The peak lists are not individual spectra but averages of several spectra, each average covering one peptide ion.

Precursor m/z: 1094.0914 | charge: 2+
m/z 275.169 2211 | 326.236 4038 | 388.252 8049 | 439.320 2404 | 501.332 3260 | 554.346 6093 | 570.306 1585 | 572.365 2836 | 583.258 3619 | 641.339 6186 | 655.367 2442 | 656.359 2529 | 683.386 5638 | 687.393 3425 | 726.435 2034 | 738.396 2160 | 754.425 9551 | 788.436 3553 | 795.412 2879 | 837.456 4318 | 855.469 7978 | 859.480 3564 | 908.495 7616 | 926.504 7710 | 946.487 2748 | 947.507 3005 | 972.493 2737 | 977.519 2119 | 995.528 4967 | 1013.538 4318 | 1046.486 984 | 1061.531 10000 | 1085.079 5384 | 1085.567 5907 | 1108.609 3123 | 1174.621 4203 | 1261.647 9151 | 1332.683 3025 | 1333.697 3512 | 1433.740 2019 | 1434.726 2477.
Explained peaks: y2 (275.17), y3 (388.25), y4 (501.33), y5 (572.37), y6 (687.39), y7 (788.44), y8 (859.48), y10 (1061.53), y11 (1174.62), y12 (1261.65), y13 (1332.68), y14 (1433.74), b3 (326.24), b4 (439.32), b5 (554.35), b6 (683.39), b7 (754.43), b8 (855.47), b9 (926.50), b10 (1013.54), y19-NH3++ (972.49), b8-H2O (837.46), b9-H2O (908.50), b10-H2O (995.53), b11-H2O (1108.61), a7 (726.44), p-H2O++ (1085.08), p-NH3++ (1085.57), y13 13C (1333.70), y14 13C (1434.73)
Putative IDs:
1. ILVLDEATASIDSATDAILQK, confident
Elemental formula: C95H163N23O35
Calculated mass: 2186.1682 Da
Explained intensity: 83%
Cleavages seen: 16 of 20

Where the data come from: Species of origin: Zea mays. Spectra were acquired by CID fragmentation.